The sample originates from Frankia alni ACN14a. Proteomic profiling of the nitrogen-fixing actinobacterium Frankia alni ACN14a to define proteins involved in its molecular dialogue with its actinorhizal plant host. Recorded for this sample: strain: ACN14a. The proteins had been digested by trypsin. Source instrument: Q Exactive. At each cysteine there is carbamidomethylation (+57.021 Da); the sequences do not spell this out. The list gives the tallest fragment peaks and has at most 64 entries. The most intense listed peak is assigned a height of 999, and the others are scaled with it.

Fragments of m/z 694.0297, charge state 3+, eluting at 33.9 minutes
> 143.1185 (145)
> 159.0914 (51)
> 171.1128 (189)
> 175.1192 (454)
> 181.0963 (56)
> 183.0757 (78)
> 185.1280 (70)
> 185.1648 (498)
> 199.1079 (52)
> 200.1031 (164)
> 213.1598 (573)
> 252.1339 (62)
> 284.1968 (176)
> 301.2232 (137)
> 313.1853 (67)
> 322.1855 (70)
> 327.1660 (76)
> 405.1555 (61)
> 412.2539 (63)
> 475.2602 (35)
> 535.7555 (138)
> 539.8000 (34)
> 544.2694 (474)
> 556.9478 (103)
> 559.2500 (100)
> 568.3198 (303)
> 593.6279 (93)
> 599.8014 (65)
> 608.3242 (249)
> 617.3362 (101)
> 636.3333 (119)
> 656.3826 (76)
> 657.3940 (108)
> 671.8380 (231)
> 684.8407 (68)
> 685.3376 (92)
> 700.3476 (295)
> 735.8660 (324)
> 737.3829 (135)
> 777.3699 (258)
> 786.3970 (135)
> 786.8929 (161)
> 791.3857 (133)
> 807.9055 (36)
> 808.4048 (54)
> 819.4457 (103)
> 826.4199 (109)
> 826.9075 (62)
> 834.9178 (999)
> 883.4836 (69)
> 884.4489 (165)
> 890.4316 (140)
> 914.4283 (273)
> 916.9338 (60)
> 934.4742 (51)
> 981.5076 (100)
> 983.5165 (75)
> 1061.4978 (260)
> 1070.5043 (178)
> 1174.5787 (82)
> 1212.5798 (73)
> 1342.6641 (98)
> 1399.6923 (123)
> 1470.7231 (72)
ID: VLAQPTAGPALFHCAAGKDR
Conf.: confident
Formula: C91H146N28O26S; Calculated monoisotopic mass: 2079.0684 Da; Mass error: -0.5 ppm; Intensity explained: 60%; Bond coverage: 14 of 19; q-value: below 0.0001; Source protein: Tyrosine specific protein phosphatases domain-containing protein (FRAAL5664, Q0RE18); Protein positions: 133-152; Protein's organism: Frankia alni; Measured neutral mass: 2079.067 Da; Stretches of unproven order: V1-L2, P9-A10, G17-D19
Peak annotations: 171.1128 PT-CO internal, 175.1192 y1, 181.0963 PT-H2O internal, 185.1280 LA internal, 185.1648 a2, 199.1079 PT internal, 200.1031 AQ internal, 213.1598 b2, 284.1968 b3, 313.1853 LAQ internal, 327.1660 QPT internal, 412.2539 b4, 475.2602 y4, 617.3362 y6, 671.8380 y12(2+), 700.3476 y13(2+), 735.8660 y14(2+), 777.3699 y7, 786.3970 y15(2+), 786.8929 y15(2+) M+1, 834.9178 y16(2+), 890.4316 y17-NH3(2+), 914.4283 y8, 934.4742 y18(2+), 1061.4978 y9, 1174.5787 y10, 1342.6641 y12, 1399.6923 y13, 1470.7231 y14
Likely also present: EALKGGRVDAVVFTSSSTVR [z=3] - 636.3333 y6, 737.3829 y7, 884.4489 y8, 983.5165 y9